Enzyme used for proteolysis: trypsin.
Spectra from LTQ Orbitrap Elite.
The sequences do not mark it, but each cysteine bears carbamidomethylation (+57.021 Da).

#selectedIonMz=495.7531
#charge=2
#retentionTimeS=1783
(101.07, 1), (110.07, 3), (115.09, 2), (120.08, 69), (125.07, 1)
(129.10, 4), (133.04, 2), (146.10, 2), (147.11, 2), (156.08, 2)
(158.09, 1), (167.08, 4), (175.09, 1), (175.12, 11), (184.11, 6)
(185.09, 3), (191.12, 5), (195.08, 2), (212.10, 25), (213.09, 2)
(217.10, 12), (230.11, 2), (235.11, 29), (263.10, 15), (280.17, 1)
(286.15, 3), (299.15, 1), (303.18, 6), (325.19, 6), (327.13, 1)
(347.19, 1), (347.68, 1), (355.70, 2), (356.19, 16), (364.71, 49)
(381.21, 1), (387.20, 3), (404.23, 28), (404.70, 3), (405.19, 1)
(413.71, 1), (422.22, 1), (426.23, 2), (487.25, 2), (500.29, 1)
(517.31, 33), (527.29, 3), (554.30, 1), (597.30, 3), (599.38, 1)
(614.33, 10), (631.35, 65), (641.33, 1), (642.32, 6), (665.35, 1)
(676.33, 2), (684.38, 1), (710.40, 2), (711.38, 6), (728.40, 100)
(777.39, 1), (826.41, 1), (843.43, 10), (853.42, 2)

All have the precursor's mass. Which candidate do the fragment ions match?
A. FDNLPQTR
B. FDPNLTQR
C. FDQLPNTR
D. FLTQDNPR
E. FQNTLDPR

B - FDPNLTQR. Match counts for b and y ions: 7 for A, 10 for B, 6 for C, 3 for D and 5 for E.

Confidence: confident
Matched peaks: 728.40: y6, 120.08: imm F, 631.35: y5, 364.71: y6²⁺, 517.31: y4, 235.11: a2, 404.23: y3, 212.10: internal-PN, 356.19: y6-NH3²⁺, 263.10: b2, 175.12: y1, 843.43: y7, 614.33: y5-NH3, 711.38: y6-NH3, 303.18: y2, 325.19: internal-PNL, 184.11: internal-PN-CO, 185.09: internal-DP-CO, 286.15: y2-NH3, 387.20: y3-NH3, 355.70: y6-H2O²⁺, 230.11: internal-TQ, 426.23: internal-PNLT, 213.09: internal-DP, 487.25: p-NH3²⁺, 413.71: y7-NH3²⁺, 327.13: internal-DPN, 500.29: y4-NH3, 158.09: y1-NH3, 554.30: internal-PNLTQ, 826.41: y7-NH3, 101.07: imm Q, 422.22: y7²⁺